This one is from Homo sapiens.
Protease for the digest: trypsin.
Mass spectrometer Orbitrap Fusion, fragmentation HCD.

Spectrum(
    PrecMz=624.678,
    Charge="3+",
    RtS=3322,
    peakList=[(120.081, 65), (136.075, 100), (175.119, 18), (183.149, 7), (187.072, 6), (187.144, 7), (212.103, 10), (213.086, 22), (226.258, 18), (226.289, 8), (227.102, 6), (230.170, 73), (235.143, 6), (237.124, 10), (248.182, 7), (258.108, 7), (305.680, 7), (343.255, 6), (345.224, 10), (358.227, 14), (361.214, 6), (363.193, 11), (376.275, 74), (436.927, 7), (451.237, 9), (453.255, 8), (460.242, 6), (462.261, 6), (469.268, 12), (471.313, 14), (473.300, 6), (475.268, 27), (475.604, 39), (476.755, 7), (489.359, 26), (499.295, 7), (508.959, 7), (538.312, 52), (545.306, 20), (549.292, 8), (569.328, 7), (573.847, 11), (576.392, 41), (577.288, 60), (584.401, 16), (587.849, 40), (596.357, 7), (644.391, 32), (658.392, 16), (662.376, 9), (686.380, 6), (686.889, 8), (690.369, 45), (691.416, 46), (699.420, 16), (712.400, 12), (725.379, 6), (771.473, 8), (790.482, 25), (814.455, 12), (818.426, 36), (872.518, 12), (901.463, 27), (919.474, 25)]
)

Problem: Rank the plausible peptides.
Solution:
1. [TMT6plex]-MSELQTYVDSLK[TMT6plex] - confident, 99%

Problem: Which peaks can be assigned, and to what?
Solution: [(376.275, "y1"), (489.359, "y2"), (576.392, "y3"), (691.416, "y4"), (790.482, "y5"), (361.214, "b1"), (577.288, "b3"), (690.369, "b4"), (818.426, "b5"), (919.474, "b6"), (901.463, "b6-H2O"), (549.292, "a3"), (662.376, "a4"), (136.075, "immonium Y"), (230.170, "cleaved tag")]

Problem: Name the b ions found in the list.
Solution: b1, b3, b4, b5 and b6.